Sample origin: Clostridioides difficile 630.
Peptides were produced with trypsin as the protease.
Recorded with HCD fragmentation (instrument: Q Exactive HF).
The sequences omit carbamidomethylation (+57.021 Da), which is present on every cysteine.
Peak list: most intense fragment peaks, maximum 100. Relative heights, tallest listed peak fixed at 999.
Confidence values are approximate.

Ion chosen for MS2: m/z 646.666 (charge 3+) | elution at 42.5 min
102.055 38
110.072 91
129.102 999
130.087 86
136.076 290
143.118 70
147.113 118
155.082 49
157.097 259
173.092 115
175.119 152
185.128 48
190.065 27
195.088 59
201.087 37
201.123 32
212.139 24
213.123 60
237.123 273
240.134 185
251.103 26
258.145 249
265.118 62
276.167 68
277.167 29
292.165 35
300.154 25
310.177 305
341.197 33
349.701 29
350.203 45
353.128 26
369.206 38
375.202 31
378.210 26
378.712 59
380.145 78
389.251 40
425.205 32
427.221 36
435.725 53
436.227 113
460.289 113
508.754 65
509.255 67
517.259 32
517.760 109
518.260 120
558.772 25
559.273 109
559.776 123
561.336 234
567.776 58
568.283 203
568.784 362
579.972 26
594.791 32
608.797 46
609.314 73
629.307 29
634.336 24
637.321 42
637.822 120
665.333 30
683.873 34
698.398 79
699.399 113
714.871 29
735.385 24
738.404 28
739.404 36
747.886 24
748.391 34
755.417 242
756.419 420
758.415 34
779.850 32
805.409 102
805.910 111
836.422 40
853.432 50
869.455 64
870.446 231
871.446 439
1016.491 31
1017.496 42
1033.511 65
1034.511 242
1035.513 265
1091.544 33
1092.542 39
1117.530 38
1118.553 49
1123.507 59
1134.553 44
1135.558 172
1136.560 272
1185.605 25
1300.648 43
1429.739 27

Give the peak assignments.
147.113 = y1 +K, 310.177 = y2 +Y, 425.205 = y3 +D, 609.314 = y5 +AL, 747.886 = y13^2+, 805.409 = y14^2+ +D, 869.455 = y15^2+ +K, 579.972 = y15^3+, 201.087 = b2 +AE, 1117.530 = b10, 608.797 = b11^2+ +V, 665.333 = b12^2+ +I, 129.102 = y1-H2O, 130.087 = y1-NH3, 292.165 = y2-H2O, 1091.544 = y10-NH3, 748.391 = b14-H2O^2+, 805.910 = b15-H2O^2+, 173.092 = a2, 102.055 = Imm-E, 136.076 = Imm-Y, 1092.542 = y10-NH3 M+1

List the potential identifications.
  AEKDETRTGEVIALDYK | high